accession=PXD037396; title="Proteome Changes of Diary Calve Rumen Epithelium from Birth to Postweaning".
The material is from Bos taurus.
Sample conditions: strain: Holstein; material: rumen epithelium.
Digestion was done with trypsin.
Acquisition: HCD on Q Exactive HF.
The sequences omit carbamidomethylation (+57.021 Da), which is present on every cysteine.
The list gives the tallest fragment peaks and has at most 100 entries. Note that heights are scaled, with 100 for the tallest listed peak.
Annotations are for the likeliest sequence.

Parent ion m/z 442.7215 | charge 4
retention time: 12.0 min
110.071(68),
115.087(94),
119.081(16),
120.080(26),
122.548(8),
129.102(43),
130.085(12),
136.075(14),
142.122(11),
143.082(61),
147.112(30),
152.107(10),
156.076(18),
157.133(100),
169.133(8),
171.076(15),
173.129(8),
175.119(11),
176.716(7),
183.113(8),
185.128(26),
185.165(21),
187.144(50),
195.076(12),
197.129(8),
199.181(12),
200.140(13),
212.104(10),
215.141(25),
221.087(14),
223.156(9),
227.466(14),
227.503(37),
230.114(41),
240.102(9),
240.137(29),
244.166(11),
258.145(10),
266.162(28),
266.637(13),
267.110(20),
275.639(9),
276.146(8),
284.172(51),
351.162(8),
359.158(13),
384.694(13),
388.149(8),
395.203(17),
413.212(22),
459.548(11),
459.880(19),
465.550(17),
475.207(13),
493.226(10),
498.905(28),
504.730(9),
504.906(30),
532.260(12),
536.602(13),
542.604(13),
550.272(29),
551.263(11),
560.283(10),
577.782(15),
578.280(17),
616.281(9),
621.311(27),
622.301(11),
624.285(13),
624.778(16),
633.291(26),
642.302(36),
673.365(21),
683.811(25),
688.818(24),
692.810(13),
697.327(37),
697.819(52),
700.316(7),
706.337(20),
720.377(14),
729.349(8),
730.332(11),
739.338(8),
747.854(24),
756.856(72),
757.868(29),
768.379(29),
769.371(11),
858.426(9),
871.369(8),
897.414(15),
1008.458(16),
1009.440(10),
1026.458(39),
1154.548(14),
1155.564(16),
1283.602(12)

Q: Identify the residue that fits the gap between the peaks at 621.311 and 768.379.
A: The step is 147.068; phenylalanine (F) has residue mass 147.068 and matches it.

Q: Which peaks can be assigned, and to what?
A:
  157.133 internal AL-CO
  115.087 a2
  756.856 y12²⁺
  110.071 Imm-H
  143.082 b2
  697.819 y11-NH3²⁺
  284.172 y2
  187.144 internal LT-CO
  129.102 y1-H2O
  230.114 internal TQ
  1026.458 y8
  697.327 y11-H2O²⁺
  642.302 y10²⁺
  147.112 y1
  504.906 y12³⁺
  768.379 y6
  550.272 y4
  266.162 y2-H2O
  621.311 y5
  633.291 y10-H2O²⁺
  120.080 Imm-F
  185.128 internal AL
  215.141 internal LT
  747.854 y12-H2O²⁺
  413.212 y3
  706.337 y11²⁺
  267.110 internal HE
  395.203 y3-H2O
  578.280 y9²⁺ M+1
  1008.458 y8-H2O
  577.782 y9²⁺
  897.414 y7
  1154.548 y9
  475.207 internal AHEH
  384.694 y6²⁺
  266.637 y4-H2O²⁺
  542.604 y13³⁺
  359.158 internal TQE
  1283.602 y10
  130.085 y1-NH3
  532.260 y4-H2O
  212.104 internal TQ-H2O
  258.145 internal EK
  1009.440 y8-NH3
  275.639 y4²⁺
  504.730 y8-H2O²⁺
  197.129 internal LT-H2O

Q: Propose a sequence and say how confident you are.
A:
1. AALTQEKEEFAHEHK: very high

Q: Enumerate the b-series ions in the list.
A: b2.

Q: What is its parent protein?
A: Malic enzyme (ME1, A0A3Q1MWC7), residues 342 to 356.